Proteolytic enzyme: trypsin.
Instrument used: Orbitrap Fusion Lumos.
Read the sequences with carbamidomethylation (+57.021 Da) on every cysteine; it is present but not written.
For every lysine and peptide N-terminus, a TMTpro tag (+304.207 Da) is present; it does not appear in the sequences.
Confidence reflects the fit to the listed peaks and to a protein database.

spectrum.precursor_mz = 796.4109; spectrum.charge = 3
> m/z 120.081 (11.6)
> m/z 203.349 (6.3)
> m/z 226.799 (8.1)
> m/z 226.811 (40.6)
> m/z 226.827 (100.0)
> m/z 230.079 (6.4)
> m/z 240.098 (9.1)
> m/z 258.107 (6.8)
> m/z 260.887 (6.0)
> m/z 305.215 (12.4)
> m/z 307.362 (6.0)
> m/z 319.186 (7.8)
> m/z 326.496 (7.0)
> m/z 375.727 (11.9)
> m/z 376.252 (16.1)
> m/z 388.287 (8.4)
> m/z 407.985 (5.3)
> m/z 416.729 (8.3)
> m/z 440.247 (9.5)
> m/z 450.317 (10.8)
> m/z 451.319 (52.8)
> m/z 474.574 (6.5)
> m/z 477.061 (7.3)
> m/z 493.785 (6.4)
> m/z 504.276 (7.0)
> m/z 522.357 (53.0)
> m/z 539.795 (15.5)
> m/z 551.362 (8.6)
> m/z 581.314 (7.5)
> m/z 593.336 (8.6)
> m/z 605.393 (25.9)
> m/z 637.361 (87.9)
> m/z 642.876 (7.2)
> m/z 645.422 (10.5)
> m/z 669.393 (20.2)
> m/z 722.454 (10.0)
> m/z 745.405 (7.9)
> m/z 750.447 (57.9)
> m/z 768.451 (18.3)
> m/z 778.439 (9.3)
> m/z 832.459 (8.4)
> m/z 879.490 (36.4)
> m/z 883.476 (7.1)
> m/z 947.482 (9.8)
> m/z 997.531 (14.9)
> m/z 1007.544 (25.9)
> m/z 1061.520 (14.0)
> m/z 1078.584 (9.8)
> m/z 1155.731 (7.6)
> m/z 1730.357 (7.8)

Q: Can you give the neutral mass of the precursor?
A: It is 2386.211 Da, since (m/z − 1.00728) × 3 gives that value.

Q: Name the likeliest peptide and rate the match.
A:
1. AFNIEQATFNDYM[Oxidation]AK - 99%

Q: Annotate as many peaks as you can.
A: imm F at 120.081 | int. ND at 230.079 | int. EQ-H2O at 240.098 | int. EQ at 258.107 | intact tag at 305.215 | b1 at 376.252 | y4^2 at 416.729 | y1 at 451.319 | y2 at 522.357 | y3-CH4SO at 605.393 | b3 at 637.361 | y3 at 669.393 | a4 at 722.454 | b4 at 750.447 | y4 at 832.459 | b5 at 879.490 | y5 at 947.482 | y6-CH4SO at 997.531 | b6 at 1007.544 | y6 at 1061.520 | b7 at 1078.584

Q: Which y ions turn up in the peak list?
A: y1, y2, y3, y4, y5 and y6.

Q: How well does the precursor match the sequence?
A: Using the theoretical m/z of 796.4114, one obtains an error of -0.7 ppm.